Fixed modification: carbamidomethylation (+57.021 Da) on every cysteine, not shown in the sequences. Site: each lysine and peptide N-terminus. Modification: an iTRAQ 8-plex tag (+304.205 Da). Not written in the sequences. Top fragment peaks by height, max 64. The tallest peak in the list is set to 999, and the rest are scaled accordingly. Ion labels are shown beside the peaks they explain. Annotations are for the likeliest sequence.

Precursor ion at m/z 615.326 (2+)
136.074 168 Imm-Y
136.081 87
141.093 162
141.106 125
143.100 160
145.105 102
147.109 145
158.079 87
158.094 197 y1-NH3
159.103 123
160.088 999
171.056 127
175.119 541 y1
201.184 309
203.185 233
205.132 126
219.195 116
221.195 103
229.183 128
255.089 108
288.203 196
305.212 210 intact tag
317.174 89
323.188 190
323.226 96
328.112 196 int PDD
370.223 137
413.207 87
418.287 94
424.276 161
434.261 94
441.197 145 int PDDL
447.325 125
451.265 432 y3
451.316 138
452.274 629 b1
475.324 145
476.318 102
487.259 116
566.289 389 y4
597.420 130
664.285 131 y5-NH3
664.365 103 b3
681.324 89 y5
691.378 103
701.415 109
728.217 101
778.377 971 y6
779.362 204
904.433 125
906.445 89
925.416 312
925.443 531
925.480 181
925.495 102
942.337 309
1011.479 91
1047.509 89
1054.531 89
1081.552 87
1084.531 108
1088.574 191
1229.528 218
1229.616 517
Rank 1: FPDDLYR, very strong
Modifications: only the fixed ones
Calculated mass: 1228.6395 Da
Explained intensity: 33%
Bonds covered: 5 of 6
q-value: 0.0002

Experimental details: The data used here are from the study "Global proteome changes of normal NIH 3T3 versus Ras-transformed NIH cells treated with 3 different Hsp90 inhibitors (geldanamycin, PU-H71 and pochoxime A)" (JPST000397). Taxonomy: Mus musculus. Sample conditions: material: cultured fibroblast cells; time: 24 h treatment; medium: DMEM with 10% fetal bovine serum; mixed in run: normal NIH-3T3 and Ras-transformed NIH-3T3 cells treated with vehicle (DMSO), geldanamycin, PU-H71 or pochoxime A. Protease used: trypsin. Data acquired on TripleTOF 5600.